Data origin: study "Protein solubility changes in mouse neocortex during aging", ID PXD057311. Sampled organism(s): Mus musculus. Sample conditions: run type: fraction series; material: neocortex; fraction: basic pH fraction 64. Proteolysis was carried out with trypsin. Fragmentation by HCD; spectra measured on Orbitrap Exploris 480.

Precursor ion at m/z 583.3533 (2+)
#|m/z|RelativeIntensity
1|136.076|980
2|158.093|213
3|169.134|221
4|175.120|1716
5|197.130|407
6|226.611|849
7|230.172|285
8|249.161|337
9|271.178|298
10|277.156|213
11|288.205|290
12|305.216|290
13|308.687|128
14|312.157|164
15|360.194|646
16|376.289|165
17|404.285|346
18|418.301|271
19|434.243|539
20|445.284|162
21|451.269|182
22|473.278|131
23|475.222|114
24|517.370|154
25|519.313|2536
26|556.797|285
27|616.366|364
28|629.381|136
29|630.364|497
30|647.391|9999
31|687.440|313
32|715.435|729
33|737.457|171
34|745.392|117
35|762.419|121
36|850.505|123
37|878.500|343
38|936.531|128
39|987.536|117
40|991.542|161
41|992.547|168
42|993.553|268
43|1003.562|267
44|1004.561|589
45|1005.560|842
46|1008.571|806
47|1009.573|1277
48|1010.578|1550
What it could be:
- (tmtpro)-VDPVYIR (very strong, 99%)
Mods: a TMTpro tag on the N-terminus; Elemental formula: C48[13C]7H89N11[15N]2O14; Calculated mass: 1164.6827 Da; Error: +8.0 ppm; Bonds covered: 6 of 6; From protein: Acetyl-CoA carboxylase 1 (Acaca, Q5SWU9); Location: 2139-2145; Taxon: Mus musculus; Measured neutral mass: 1164.692 Da
Peak labels: 175.12: y(1) +R | 288.21: y(2) +I | 451.27: y(3) +Y | 647.39: y(5) +PV | 762.42: y(6) +D | 404.29: b(1) +(tmtpro)-V | 519.31: b(2) +D | 616.37: b(3) +P | 715.44: b(4) +V | 878.50: b(5) +Y | 158.09: y(1)-NH3 | 271.18: y(2)-NH3 | 434.24: y(3)-NH3 | 630.36: y(5)-NH3 | 745.39: y(6)-NH3 | 376.29: a(1) | 687.44: a(4) | 850.51: a(5) | 169.13: int. PV-CO | 197.13: int. PV | 249.16: int. YI-CO | 277.16: int. YI | 312.16: int. DPV | 360.19: int. PVY | 473.28: int. PVYI | 475.22: int. DPVY | 136.08: imm Y | 305.22: cleaved tag